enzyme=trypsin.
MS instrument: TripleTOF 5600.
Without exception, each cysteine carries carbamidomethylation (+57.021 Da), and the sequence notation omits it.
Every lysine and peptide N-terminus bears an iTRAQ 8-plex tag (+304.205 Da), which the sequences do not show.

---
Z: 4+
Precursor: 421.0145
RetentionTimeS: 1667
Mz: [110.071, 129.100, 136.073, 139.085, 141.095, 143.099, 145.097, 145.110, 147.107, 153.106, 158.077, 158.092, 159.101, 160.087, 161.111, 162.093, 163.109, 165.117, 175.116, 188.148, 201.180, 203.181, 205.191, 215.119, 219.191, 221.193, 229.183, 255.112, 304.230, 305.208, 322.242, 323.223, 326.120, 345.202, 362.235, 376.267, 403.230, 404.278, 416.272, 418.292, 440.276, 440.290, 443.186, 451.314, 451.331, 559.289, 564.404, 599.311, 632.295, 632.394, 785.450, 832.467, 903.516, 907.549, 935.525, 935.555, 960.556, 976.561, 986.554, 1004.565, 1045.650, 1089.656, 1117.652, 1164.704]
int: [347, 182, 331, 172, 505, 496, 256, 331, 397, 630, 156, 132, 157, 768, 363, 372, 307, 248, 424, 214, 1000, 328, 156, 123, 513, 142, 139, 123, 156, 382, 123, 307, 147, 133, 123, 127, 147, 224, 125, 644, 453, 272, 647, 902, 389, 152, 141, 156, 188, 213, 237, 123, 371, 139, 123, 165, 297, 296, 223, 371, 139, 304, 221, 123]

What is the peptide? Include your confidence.
1) LVDRDTLLK [99%]

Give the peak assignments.
y1 at 451.314; b1 at 418.292; b6 at 1004.565; b5 at 903.516; a7 at 1089.656; b6-H2O at 986.554; b7 at 1117.652; b3 at 632.394; y2 at 564.404; y7 at 1164.704

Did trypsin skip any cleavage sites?
Yes; the enzyme missed 1, after R4.

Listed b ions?
b1, b3, b5, b6 and b7.

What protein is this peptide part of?
Cysteine--tRNA ligase, cytoplasmic (Cars1, Q9ER72), residues 724 to 732.